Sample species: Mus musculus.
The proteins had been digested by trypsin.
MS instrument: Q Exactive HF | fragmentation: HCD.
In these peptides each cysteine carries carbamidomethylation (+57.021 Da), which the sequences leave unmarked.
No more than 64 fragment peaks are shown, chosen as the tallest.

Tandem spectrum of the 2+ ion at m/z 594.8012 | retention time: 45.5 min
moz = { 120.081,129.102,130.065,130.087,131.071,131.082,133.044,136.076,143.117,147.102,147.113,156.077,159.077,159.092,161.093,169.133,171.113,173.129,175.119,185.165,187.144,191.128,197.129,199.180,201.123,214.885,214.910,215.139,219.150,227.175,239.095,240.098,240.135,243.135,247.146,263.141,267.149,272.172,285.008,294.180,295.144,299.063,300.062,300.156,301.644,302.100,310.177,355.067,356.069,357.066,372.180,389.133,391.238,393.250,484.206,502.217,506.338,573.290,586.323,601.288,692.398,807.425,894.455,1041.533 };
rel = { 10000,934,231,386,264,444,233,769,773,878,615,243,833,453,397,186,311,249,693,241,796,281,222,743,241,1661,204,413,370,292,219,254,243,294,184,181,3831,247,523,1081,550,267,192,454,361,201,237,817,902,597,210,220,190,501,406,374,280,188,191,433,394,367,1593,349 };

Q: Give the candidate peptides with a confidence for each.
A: FFSDGELVFK [0.99]

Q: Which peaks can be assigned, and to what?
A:
120.081,F immonium
129.102,y1-H2O
130.087,y1-NH3
147.113,y1
215.139,int(EL-CO)
219.150,int(VF-CO)
243.135,int(EL)
247.146,int(VF)
267.149,a2
294.180,y2
295.144,b2
300.156,int(GEL)
302.100,int(DGE)
389.133,int(SDGE)
393.250,y3
506.338,y4
692.398,y6
807.425,y7
894.455,y8
1041.533,y9

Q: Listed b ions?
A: b2.

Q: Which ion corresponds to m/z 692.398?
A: It is y6 at m/z 692.398: the last 6 residues (GELVFK), charge 1+.